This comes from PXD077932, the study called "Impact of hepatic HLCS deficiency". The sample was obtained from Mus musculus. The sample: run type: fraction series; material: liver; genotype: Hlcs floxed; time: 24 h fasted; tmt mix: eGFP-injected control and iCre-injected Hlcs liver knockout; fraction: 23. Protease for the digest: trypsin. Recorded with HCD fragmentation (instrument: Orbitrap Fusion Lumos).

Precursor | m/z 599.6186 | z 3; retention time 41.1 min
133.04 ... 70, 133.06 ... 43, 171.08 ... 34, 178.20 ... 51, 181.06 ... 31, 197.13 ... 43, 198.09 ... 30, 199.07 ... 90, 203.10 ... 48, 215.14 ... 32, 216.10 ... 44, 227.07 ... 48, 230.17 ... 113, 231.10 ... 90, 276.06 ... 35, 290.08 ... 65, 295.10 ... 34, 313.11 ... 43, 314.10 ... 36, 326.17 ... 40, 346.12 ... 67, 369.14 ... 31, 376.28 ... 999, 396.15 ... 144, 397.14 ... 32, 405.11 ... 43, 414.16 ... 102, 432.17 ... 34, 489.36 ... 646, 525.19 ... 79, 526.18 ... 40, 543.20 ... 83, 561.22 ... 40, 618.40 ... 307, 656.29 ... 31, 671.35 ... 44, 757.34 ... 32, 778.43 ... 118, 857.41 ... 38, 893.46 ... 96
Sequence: ESNTELTEDC[Carbamidomethyl]EIK[TMT6plex]
Match confidence: 99%
Monoisotopic mass: 1795.8349 Da; Precursor error: -0.5 ppm; Share of listed intensity explained: 83%; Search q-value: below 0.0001; From protein: HMW kininogen-II (Kng2, Q6S9I3); Position in protein: 330-342
What each peak is: 133.04 Imm-C(cam); 197.13 internal LT-H2O; 198.09 internal NT-H2O; 199.07 b2-H2O; 203.10 internal TE-CO; 215.14 internal LT; 216.10 internal NT; 230.17 intact tag; 231.10 internal TE; 276.06 internal DC[Carbamidomethyl]; 290.08 internal C[Carbamidomethyl]E; 313.11 b3-H2O; 314.10 b3-NH3; 346.12 internal TED; 376.28 y1; 405.11 internal EDC[Carbamidomethyl]; 414.16 b4-H2O; 432.17 b4; 489.36 y2; 543.20 b5-H2O; 561.22 b5; 618.40 y3; 656.29 b6-H2O; 757.34 b7-H2O; 778.43 y4; 893.46 y5